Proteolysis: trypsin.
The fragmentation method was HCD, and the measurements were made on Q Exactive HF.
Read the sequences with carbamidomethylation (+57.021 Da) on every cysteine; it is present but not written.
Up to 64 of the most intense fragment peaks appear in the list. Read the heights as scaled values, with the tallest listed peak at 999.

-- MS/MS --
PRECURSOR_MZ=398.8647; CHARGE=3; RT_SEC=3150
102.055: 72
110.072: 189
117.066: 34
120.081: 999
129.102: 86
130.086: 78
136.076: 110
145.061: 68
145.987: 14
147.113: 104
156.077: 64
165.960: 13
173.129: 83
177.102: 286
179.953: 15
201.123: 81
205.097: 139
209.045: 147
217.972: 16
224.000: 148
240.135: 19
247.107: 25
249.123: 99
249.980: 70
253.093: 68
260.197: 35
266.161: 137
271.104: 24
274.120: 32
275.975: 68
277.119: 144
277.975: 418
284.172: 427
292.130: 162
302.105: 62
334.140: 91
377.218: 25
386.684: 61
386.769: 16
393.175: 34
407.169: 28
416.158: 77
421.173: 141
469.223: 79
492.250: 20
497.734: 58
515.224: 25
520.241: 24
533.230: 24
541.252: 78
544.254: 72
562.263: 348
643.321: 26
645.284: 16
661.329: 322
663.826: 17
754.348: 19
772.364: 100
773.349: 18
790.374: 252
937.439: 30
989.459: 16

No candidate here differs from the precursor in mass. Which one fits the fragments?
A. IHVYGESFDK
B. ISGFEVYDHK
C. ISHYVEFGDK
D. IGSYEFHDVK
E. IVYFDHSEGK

ISGFEVYDHK, listed as B.

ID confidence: firm
Labelled peaks: 147.113 -> y1; 284.172 -> y2; 562.263 -> y4; 661.329 -> y5; 790.374 -> y6; 937.439 -> y7; 469.223 -> y7++; 497.734 -> y8++; 541.252 -> y9++; 201.123 -> b2; 129.102 -> y1-H2O; 130.086 -> y1-NH3; 266.161 -> y2-H2O; 544.254 -> y4-H2O; 643.321 -> y5-H2O; 772.364 -> y6-H2O; 773.349 -> y6-NH3; 386.684 -> y6-H2O++; 240.135 -> b3-H2O; 173.129 -> a2; 117.066 -> internal SG-CO; 145.061 -> internal SG; 177.102 -> internal GF-CO; 205.097 -> internal GF; 249.123 -> internal FE-CO; 253.093 -> internal DH; 274.120 -> internal SGF-H2O; 277.119 -> internal FE; 292.130 -> internal SGF; 334.140 -> internal GFE; 416.158 -> internal YDH; 421.173 -> internal SGFE; 515.224 -> internal VYDH; 102.055 -> Imm-E; 110.072 -> Imm-H; 120.081 -> Imm-F; 136.076 -> Imm-Y